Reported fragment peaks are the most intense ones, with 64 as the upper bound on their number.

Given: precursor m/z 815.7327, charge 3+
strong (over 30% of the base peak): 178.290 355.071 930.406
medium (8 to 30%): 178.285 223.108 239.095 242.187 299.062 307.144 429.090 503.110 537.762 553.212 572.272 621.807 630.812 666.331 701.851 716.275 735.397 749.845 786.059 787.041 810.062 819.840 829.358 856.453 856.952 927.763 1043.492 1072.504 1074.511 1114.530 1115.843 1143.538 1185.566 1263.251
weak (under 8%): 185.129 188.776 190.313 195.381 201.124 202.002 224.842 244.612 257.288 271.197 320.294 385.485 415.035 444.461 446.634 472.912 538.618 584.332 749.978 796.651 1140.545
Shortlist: {"TGVEMEALTAASVAALTIYDMC[+57.0215]K": "fairly high"}
Error: +5.1 ppm | Protein: Cyclic pyranopterin monophosphate synthase (moaC, P0A740) | Location: 109-131 | Protein's organism: Escherichia coli | Measured neutral mass: 2444.176 Da
Annotated peaks: 307.144 y2, 553.212 y4, 716.275 y5, 829.358 y6, 930.406 y7, 1043.492 y8, 1074.511 b11, 1114.530 y9, 1143.538 b12-H2O, 1185.566 y10

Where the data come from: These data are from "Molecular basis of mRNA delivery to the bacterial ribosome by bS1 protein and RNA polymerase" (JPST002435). Source species: Escherichia coli. For digestion, trypsin was used. MS instrument: Orbitrap Fusion Lumos | fragmentation: HCD.